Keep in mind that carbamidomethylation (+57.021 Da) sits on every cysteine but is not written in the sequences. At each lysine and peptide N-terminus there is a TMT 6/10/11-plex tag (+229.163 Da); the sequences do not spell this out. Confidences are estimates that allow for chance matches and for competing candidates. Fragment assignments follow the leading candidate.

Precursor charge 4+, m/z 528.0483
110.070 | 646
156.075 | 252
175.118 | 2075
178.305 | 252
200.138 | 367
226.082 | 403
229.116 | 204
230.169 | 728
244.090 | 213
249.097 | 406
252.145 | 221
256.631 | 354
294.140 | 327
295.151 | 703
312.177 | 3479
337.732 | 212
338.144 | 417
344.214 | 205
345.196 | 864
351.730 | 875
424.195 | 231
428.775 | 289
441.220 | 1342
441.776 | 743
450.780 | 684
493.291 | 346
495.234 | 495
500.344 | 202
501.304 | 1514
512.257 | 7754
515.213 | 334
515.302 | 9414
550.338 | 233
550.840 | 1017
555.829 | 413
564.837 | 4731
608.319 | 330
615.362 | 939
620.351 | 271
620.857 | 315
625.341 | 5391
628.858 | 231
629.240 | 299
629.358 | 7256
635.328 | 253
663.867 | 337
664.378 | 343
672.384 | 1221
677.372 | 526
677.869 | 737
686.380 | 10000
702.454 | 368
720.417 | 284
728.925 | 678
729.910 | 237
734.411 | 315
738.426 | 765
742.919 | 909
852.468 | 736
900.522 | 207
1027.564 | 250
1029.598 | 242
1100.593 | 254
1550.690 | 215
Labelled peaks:
- 175.12: y1 +R
- 312.18: y2 +H
- 441.22: y3 +E
- 512.26: y4 +A
- 256.63: y4++
- 625.34: y5 +L
- 738.43: y6 +L
- 852.47: y7 +N
- 345.20: b1 +D
- 702.45: b2 +K
- 351.73: b2++
- 450.78: b4++ +PT
- 1029.60: b5 +E
- 515.30: b5++
- 564.84: b6++ +V
- 629.36: b7++ +E
- 686.38: b8++ +N
- 742.92: b9++ +L
- 295.15: y2-NH3
- 424.20: y3-NH3
- 495.23: y4-NH3
- 608.32: y5-NH3
- 720.42: y6-H2O
- 441.78: b4-H2O++
- 555.83: b6-H2O++
- 620.35: b7-H2O++
- 677.37: b8-H2O++
- 677.87: b8-NH3++
- 734.41: b9-NH3++
- 226.08: int. EN-H2O
- 229.12: int. EV
- 244.09: int. EN
- 338.14: int. AEH
- 110.07: H immonium
- 230.17: tag ion
- 620.86: b7-H2O++ isotope
Top hit: DKPTEVENLLAEHR (confidence 99%)
Modified residues: only the fixed ones
Formula: C86[13C]8H155N23[15N]2O29
Calculated mass: 2108.1632 Da
Bond coverage: 12 of 13
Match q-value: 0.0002
Source protein: 6-phosphofructo-2-kinase/fructose-2,6-bisphosphatase 2 (Q8CDS6)
Species: Mus musculus
Precursor neutral mass: 2108.164 Da

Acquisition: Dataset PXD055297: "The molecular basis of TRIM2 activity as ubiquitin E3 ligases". Species listed for the study: Homo sapiens and Mus musculus. Conditions of this sample: method: TMT isobaric labelling, high pH reversed-phase fractionation, nanoLC-MS/MS DDA; fraction: fraction 10. Enzymatic digestion was performed using trypsin. Frag. method: HCD.